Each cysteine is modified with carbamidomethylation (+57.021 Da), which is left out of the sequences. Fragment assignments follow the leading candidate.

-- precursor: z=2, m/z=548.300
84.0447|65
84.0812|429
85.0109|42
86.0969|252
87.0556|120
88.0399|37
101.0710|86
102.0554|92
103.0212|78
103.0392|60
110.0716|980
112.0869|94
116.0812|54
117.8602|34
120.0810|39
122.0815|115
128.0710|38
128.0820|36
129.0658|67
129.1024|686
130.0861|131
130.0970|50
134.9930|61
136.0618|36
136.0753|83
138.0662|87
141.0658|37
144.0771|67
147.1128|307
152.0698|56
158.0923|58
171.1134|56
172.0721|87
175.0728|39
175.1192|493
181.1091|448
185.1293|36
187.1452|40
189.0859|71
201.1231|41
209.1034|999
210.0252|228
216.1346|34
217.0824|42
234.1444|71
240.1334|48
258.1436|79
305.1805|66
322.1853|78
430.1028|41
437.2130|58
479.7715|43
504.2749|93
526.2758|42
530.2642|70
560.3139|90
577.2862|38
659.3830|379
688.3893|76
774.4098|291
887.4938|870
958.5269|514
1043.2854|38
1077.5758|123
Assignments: {"immonium E-H2O": 84.04, "immonium K-NH3": 84.08, "immonium L/I": 86.10, "immonium D": 88.04, "immonium Q": 101.07, "immonium E": 102.06, "immonium H": 110.07, "immonium R-NH3": 112.09, "y1-NH3+": 158.09, "y1+": 175.12, "a2+": 181.11, "int AL": 185.13, "b2+": 209.10, "int KE-H2O": 240.13, "int KE": 258.14, "b3+": 322.19, "b4+": 437.21, "y8++": 479.77, "y4+": 560.31, "y5+": 659.38, "y6+": 774.41, "y7+": 887.49, "y8+": 958.53}
Best match: HALDVQKER
Reliability: near certain
Mods: none; Molecular formula: C46H78N16O15; Theoretical neutral mass: 1094.5833 Da; Matched intensity: 65%; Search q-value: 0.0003; Protein match: Mannan polymerase complexes subunit MNN9 (MNN9, P39107); Protein's organism: Saccharomyces cerevisiae; Observed mass: 1094.585 Da

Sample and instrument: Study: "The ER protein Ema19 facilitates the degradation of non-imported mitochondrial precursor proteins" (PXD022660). Organisms in this study: Chlamydomonas reinhardtii and Saccharomyces cerevisiae. The sample: material: cell lysate; medium: full medium with 2% glucose; extract: GFP-Trap co-immunoprecipitation, on-bead tryptic digest. Protein cleavage by trypsin. Note that the instrument was Q Exactive HF. Processing: isotope clusters collapsed and converted to charge 1; other peaks left as measured.